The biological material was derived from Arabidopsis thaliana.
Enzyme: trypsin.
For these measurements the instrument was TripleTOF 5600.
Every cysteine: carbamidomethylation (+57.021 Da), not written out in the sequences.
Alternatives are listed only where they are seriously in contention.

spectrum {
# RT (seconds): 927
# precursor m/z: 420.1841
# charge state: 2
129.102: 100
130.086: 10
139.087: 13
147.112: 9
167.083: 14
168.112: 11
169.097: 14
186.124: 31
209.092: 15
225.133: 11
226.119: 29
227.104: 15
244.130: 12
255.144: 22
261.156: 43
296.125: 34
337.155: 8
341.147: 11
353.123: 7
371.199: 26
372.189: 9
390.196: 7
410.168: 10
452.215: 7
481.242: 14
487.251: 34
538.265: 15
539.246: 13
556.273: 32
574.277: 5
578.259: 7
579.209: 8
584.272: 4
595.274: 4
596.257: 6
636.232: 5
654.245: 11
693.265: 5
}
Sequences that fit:
- GKS[Phospho]PENK (secure)
Calculated monoisotopic mass: 838.3586 Da | Precursor error: -5.9 ppm | Explained intensity: 72% | Bonds covered: 5 of 6 | Residues the ladder does not order: G1-K2
Ion assignments: y1-H2O = 129.102; y2 = 261.156; y4 = 487.251; y5-H3PO4 = 556.273; b2 = 186.124; parent-H3PO4++ = 371.199; b3-H3PO4 = 255.144; internal PE-H2O = 209.092; internal PE = 227.104; b2-NH3 = 169.097; b5-H3PO4 = 481.242; y4++ = 244.130; b2-H2O = 168.112; y5 = 654.245; internal PEN = 341.147; y1-NH3 = 130.086; y3-H2O = 372.189; y1 = 147.112; b5 = 579.209; y3 = 390.196; b3 = 353.123; y5-H2O = 636.232; b6 = 693.265; b6-H3PO4 = 595.274